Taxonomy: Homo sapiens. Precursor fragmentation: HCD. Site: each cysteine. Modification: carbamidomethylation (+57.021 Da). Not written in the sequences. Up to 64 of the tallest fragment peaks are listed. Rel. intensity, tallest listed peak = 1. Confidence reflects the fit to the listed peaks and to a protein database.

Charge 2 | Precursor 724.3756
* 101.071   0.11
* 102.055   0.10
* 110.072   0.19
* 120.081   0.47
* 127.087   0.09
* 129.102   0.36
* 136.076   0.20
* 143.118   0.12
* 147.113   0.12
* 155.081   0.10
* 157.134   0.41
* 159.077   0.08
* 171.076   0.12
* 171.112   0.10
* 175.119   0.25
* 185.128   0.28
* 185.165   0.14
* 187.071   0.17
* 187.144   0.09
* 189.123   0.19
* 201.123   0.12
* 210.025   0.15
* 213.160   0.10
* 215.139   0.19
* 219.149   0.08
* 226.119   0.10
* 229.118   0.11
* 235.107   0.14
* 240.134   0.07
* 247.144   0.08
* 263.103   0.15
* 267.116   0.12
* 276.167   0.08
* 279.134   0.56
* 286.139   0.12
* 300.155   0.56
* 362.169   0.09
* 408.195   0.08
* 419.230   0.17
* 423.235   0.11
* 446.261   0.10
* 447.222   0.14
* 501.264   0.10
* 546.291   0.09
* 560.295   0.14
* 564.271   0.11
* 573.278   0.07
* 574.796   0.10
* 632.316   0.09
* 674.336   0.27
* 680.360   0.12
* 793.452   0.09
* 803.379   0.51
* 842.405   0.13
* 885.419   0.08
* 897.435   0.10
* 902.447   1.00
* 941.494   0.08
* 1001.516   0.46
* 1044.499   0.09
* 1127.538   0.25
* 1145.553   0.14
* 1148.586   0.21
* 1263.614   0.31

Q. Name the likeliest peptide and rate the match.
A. ALDFVVENHFTR - 90%

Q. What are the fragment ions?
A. imm E 102.06; imm H 110.07; imm F 120.08; a2 157.13; y1 175.12; b2 185.13; internal LD-CO 201.12; internal FV-CO 219.15; internal LD 229.12; internal DF-CO 235.11; internal FV 247.14; internal DF 263.10; y2 276.17; b3 300.16; internal DFV 362.17; a4 419.23; y3 423.24; b4 447.22; y8++ 501.26; b5 546.29; y4 560.30; y9++ 574.80; y5 674.34; y6 803.38; y7-NH3 885.42; y7 902.45; y8 1001.52; y9 1148.59; y10 1263.61

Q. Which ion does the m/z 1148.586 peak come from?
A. The ion at m/z 1148.586 is y9, corresponding to the last 9 residues (FVVENHFTR), charge 1+.

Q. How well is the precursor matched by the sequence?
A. A theoretical m/z of 724.3701 puts the error at +7.7 ppm.

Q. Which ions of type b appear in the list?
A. b2, b3, b4 and b5.

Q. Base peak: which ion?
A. At m/z 902.447: y7, corresponding to the last 7 residues (VENHFTR), charge 1+.